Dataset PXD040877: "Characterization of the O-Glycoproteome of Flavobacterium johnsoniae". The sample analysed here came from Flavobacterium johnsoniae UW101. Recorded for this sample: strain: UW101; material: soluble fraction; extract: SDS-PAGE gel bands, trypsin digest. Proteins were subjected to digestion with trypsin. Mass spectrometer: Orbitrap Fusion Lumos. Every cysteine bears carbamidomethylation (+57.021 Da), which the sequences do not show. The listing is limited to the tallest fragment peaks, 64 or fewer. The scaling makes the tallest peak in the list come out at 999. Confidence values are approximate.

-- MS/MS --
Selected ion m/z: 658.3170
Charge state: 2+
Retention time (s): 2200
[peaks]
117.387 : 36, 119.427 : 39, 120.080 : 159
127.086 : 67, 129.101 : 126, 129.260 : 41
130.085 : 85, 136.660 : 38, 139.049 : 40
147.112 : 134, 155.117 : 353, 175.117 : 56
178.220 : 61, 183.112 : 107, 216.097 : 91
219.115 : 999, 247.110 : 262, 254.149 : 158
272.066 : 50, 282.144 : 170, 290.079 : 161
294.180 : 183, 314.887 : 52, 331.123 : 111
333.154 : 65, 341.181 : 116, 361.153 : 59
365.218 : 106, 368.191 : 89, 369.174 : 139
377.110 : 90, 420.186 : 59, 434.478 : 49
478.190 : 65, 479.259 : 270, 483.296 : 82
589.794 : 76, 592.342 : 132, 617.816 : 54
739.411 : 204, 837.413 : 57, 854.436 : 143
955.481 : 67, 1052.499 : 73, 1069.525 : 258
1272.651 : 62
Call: M[Oxidation]VNTDFINAFK
ID confidence: 99%
Formula: C59H90N14O18S | Calculated monoisotopic mass: 1314.6278 Da | Share of listed intensity explained: 64% | Cleavages seen: 9 of 10 | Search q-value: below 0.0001 | From protein: D-isomer specific 2-hydroxyacid dehydrogenase, NAD-binding (Fjoh_0839, A5FLN9) | Location: 209-219
Peak labels:
120.080	immonium F
129.101	y1-H2O
130.085	y1-NH3
147.112	y1
183.112	b2-CH4SO
216.097	int(NT)
219.115	a2
247.110	b2
294.180	y2
331.123	int(NTD)
333.154	a3
361.153	b3
365.218	y3
478.190	int(NTDF)
479.259	y4
592.342	y5
739.411	y6
837.413	y7-NH3
854.436	y7
955.481	y8
1052.499	y9-NH3
1069.525	y9